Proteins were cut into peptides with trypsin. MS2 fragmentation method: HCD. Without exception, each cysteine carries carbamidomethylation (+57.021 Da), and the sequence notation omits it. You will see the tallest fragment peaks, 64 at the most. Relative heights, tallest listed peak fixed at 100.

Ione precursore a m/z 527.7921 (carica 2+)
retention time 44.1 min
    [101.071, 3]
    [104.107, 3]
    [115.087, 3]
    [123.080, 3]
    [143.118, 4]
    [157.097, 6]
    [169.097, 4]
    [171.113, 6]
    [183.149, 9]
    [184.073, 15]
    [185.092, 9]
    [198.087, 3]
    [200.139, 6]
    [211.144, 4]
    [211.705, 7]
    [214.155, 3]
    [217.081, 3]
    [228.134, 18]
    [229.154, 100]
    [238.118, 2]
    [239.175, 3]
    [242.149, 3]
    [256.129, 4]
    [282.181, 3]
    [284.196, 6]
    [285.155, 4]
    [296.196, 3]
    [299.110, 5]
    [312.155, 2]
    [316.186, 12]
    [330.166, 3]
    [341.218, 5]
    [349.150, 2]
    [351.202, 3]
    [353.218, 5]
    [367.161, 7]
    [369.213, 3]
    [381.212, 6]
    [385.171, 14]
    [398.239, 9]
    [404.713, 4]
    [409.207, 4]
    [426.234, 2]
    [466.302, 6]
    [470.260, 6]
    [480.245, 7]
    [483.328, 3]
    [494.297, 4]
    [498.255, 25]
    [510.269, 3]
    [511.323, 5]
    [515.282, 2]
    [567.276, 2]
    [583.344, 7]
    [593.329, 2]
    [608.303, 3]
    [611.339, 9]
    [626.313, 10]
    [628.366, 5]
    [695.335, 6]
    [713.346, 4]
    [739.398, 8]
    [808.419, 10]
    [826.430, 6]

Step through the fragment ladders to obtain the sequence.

A precursor at m/z 527.7921 with charge 2+ means a neutral mass of 1053.570 Da.

Reading from the N-terminal end, the b series starts at a proton (1.007):
b2 211.144: +210.137 = possibly L/I + P
b3 282.181: +71.037 = A
b4 369.213: +87.032 = S
b5 498.255: +129.042 = E
b6 611.339: +113.084 = L/I
b7 739.398: +128.059 = Q
b8 826.430: +87.032 = S
From: last b ion; to: whole peptide (MH+ - H2O); difference: 210.14 = possibly L/I + P

These singly charged ions give only part of the sequence: {210.137}ASELQS{210.14}. Leu and Ile weigh the same, so both are written L.

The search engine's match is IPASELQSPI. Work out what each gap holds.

- IP: calculated 210.137, observed 210.137
- PI: calculated 210.137, observed 210.14
Calculated mass 1053.571 Da; observed 1053.570 Da.

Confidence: secure, 99%
Fragment ions: 101.07 Imm-Q, 157.10 internal SP-CO, 169.10 internal PA, 183.15 a2, 185.09 internal SP, 211.14 b2, 214.16 internal LQ-CO, 217.08 internal SE, 229.15 y2, 238.12 internal PAS-H2O, 242.15 internal LQ, 256.13 internal PAS, 282.18 b3, 312.16 internal SEL-H2O, 316.19 y3, 330.17 internal SEL, 341.22 a4, 351.20 b4-H2O, 369.21 b4, 385.17 internal PASE, 426.23 y4-H2O, 470.26 a5, 480.25 b5-H2O, 498.26 b5, 583.34 a6, 593.33 b6-H2O, 611.34 b6, 626.31 internal PASELQ, 739.40 b7, 808.42 b8-H2O, 826.43 b8